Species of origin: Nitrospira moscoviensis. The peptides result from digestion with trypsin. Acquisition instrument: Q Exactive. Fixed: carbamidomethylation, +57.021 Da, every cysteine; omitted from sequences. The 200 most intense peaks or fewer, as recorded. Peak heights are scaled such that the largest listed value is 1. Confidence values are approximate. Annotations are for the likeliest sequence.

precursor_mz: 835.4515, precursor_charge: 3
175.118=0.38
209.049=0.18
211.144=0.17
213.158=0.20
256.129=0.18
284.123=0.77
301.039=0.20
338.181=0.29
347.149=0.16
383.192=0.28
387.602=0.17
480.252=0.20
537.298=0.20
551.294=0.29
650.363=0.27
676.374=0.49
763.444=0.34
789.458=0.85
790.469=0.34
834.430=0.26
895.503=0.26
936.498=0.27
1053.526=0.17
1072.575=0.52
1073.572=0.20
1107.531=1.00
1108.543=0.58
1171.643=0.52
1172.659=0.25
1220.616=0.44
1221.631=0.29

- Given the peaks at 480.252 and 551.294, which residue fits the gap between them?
  The residue mass of alanine (A) is 71.037, which matches the gap of 71.042.

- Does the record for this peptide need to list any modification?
  No, there is none to report.

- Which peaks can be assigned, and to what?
  175.118 -> y(1); 211.144 -> int(IP); 213.158 -> int(VI); 284.123 -> int(PGE); 338.181 -> b(3); 383.192 -> int(PGEV); 480.252 -> y(4); 551.294 -> y(5); 650.363 -> y(6); 676.374 -> b(7); 763.444 -> y(7); 789.458 -> b(8); 1072.575 -> b(11); 1073.572 -> b(11) M+1; 1107.531 -> y(11); 1108.543 -> y(11) M+1; 1171.643 -> b(12); 1220.616 -> y(12)

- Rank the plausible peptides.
  SLHPAAVIPGEVILGDGDIVAFTGR (high)

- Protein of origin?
  Urease subunit beta (ureB, A0A0K2G9Q4), residues 25 to 49.